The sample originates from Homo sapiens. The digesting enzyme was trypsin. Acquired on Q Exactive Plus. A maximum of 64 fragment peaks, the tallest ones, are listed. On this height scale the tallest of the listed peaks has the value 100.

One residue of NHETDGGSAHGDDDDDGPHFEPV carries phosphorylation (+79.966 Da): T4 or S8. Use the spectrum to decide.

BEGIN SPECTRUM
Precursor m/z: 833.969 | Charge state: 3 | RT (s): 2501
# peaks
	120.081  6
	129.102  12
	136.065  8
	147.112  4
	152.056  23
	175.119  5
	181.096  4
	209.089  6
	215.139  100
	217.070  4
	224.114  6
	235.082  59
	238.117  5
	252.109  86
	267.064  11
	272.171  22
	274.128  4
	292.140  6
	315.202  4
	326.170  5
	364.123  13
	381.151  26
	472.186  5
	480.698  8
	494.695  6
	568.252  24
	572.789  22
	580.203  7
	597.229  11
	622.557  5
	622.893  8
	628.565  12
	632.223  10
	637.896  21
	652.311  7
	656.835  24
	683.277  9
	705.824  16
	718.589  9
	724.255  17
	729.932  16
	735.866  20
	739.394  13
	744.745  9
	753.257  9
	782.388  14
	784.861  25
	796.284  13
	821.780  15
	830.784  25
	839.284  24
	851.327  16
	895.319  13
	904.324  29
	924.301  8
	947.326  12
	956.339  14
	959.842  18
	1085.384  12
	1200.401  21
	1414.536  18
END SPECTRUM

The site is S8, and the peptide is written NHETDGGS[+79.9663]AHGDDDDDGPHFEPV. Ion evidence (b5 at 597.229 and y16++ at 895.319) fits S8, not T4.

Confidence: almost certain, 98%
Labelled peaks: {"120.081": "imm. F", "215.139": "y2", "224.114": "a2", "235.082": "b2-NH3", "252.109": "b2", "292.140": "int GPH", "326.170": "y3-H2O", "364.123": "b3-NH3", "381.151": "b3", "494.695": "b10-H3PO4++", "580.203": "b5-NH3", "597.229": "b5", "753.257": "b15-H3PO4++", "782.388": "y7", "839.284": "b17-H3PO4++", "851.327": "b9-H3PO4", "895.319": "y16++", "956.339": "b19-H3PO4++", "1414.536": "y13"}